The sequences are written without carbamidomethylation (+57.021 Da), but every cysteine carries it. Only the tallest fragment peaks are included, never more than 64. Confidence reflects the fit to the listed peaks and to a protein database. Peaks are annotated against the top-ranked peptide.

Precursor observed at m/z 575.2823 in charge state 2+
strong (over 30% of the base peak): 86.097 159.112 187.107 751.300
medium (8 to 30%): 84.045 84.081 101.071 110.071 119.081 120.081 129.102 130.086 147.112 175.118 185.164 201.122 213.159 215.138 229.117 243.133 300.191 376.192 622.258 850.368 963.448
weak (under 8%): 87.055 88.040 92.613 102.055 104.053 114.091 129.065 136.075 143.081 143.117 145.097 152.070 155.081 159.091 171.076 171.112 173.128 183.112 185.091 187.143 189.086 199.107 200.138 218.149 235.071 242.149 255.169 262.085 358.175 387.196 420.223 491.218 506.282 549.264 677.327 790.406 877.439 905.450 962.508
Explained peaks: 84.045 -> immonium E-H2O | 86.097 -> immonium L/I | 87.055 -> immonium N | 88.040 -> immonium D | 102.055 -> immonium E | 104.053 -> immonium M | 159.112 -> a2 | 175.118 -> y1 | 185.164 -> internal VI-CO | 187.107 -> b2 | 201.122 -> internal VE-CO | 213.159 -> internal VI | 229.117 -> internal VE | 300.191 -> b3 | 376.192 -> y3 | 491.218 -> y4 | 622.258 -> y5 | 751.300 -> y6 | 850.368 -> y7 | 963.448 -> y8
Call: SVIVEMDNSR - 0.99
Mods: none
Calculated mass: 1148.5496 Da
Error: +0.4 ppm
Intensity explained: 60%
Cleavages seen: 7 of 9
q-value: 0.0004
Specificity: one end was not made by the enzyme

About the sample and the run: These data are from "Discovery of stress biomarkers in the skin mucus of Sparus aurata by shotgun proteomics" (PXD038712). Organism(s): Sparus aurata. The digestion used trypsin. Instrument used: Q Exactive.